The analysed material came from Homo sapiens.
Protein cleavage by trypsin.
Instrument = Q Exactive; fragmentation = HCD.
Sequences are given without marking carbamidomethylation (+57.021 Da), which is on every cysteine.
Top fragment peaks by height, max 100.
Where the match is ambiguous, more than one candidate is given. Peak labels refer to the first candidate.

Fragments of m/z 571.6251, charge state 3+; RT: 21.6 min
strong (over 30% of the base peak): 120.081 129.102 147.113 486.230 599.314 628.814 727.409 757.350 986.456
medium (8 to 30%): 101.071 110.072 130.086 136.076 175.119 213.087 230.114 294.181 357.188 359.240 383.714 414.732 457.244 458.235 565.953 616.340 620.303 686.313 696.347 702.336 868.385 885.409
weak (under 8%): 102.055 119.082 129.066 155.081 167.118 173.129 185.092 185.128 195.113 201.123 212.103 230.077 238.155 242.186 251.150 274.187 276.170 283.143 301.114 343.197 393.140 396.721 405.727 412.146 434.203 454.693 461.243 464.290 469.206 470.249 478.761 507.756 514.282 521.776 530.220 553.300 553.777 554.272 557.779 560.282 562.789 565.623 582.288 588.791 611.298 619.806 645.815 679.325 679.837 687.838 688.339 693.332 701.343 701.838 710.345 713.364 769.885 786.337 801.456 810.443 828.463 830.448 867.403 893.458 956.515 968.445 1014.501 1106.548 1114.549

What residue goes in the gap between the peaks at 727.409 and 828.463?
That is a gap of 101.054, so it matches threonine (T) (residue mass 101.048).

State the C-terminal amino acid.
Lysine, i.e. K.

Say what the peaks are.
y1 +K: 147.113
y2 +F: 294.181
y3 +Y: 457.244
y5 +ND: 686.313
y6 +A: 757.350
y7 +Q: 885.409
y8 +T: 986.456
y9 +K: 1114.549
y9++: 557.779
b3 +RAE: 357.188
b4 +E: 486.230
b5 +L: 599.314
b6 +K: 727.409
b7 +T: 828.463
b7++: 414.732
b8 +Q: 956.515
b8++: 478.761
b9++ +A: 514.282
b11++ +ND: 628.814
b12++ +Y: 710.345
y1-H2O: 129.102
y1-NH3: 130.086
y2-H2O: 276.170
y7-H2O: 867.403
y7-NH3: 868.385
y7-H2O++: 434.203
y8-H2O: 968.445
b4-NH3: 469.206
b5-NH3: 582.288
b7-H2O: 810.443
b7-H2O++: 405.727
b8-NH3++: 470.249
b10-NH3++: 562.789
b11-H2O++: 619.806
b11-NH3++: 620.303
b12-H2O++: 701.343
b12-NH3++: 701.838
a4: 458.235
precursor-H2O+++: 565.623
precursor-NH3+++: 565.953
int(TQ-H2O): 212.103
int(ND): 230.077
int(TQ): 230.114
int(LK): 242.186
int(AND): 301.114
int(NDY): 393.140
imm Q: 101.071
imm E: 102.055
imm F: 120.081
imm Y: 136.076

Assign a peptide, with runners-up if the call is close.
RAEELKTQANDYFK 0.99

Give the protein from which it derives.
Serine/threonine-protein phosphatase 5 (PPP5C, P53041), residues 27 to 40.

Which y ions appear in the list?
y1, y2, y3, y5, y6, y7, y8 and y9.

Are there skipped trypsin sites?
2 (after R1 and K6).